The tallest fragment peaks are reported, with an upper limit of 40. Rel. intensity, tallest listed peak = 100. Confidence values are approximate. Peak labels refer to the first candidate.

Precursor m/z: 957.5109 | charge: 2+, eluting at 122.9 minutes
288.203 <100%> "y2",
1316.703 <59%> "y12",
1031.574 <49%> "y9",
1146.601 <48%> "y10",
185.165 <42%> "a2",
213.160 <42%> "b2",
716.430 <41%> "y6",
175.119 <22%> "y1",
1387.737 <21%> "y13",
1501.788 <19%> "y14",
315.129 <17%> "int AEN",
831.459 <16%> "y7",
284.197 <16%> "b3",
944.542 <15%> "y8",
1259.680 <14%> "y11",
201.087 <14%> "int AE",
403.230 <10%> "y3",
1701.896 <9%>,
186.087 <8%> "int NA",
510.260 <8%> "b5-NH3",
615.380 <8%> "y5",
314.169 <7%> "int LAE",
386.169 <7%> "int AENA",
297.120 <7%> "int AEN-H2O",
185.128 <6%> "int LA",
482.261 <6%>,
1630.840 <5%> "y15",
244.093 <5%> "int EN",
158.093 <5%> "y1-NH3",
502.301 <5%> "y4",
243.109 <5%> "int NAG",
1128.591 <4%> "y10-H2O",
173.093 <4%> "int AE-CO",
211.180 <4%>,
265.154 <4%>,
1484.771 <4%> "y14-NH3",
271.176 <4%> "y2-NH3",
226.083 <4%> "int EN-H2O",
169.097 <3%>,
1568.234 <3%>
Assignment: VLAENAGLDSIDTLVDLR (99%)
Mods: none
Molecular formula: C82H140N22O30
Mass error: -1.7 ppm
Protein match: Thermosome subunit 2 (cct2, O30560)
Residues: 451-468
Organism: Haloferax volcanii
Neutral mass: 1913.007 Da
Stretches of unproven order: V1-L2

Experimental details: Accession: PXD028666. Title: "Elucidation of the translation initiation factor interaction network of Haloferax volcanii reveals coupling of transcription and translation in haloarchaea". The origin of the sample is Haloferax volcanii. Sample conditions: material: cytoplasmic extract, nickel affinity eluate; extract: His6-tag co-affinity isolation, tryptic digest. Proteins were proteolysed with trypsin. MS/MS on LTQ Orbitrap Velos, fragmentation by HCD.